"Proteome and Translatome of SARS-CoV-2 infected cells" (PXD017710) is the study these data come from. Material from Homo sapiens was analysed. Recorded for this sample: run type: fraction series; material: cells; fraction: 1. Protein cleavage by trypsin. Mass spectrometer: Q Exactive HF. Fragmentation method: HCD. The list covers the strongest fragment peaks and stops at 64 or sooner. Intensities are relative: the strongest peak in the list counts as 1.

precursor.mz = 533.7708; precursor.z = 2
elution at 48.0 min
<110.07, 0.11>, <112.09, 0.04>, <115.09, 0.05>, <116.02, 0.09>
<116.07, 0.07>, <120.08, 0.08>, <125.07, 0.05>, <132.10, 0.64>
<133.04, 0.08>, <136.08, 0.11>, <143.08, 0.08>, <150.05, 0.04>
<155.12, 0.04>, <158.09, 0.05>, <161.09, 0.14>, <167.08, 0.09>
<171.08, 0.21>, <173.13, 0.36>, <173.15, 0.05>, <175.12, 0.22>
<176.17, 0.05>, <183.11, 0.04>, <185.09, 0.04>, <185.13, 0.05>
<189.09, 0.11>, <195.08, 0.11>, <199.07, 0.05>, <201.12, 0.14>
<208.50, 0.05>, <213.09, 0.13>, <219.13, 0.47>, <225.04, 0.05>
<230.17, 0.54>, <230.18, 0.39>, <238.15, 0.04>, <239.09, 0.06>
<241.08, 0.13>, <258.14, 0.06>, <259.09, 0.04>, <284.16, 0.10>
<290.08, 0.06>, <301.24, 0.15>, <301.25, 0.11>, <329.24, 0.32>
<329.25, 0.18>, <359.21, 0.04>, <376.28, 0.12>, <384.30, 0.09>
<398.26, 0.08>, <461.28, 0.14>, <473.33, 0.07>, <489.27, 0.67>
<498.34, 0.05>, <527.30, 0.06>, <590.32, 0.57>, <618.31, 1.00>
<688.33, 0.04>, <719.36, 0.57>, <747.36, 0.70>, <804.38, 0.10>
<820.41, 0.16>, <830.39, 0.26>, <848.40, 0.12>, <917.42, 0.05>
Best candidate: [TMT6plex]-VC[Carbamidomethyl]EETSL (confidence 99%)
Modifications: a TMT 6/10/11-plex tag on the N-terminus and carbamidomethylation on C2
Backbone bonds with an ion: 6 of 6
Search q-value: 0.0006
Protein match: Ubiquitin thioesterase otulin (OTULIN, Q96BN8)
Protein's organism: Homo sapiens
Neutral mass: 1065.527 Da
Interpreted peaks: 132.10 y1; 219.13 y2; 329.24 b1; 489.27 b2; 618.31 b3; 747.36 b4; 848.40 b5; 201.12 y2-H2O; 830.39 b5-H2O; 917.42 b6-H2O; 301.24 a1; 461.28 a2; 590.32 a3; 719.36 a4; 820.41 a5; 161.09 int TS-CO; 171.08 int TS-H2O; 189.09 int TS; 241.08 int EE-H2O; 259.09 int EE; 290.08 int C[Carbamidomethyl]E; 133.04 imm. C(cam); 230.17 intact tag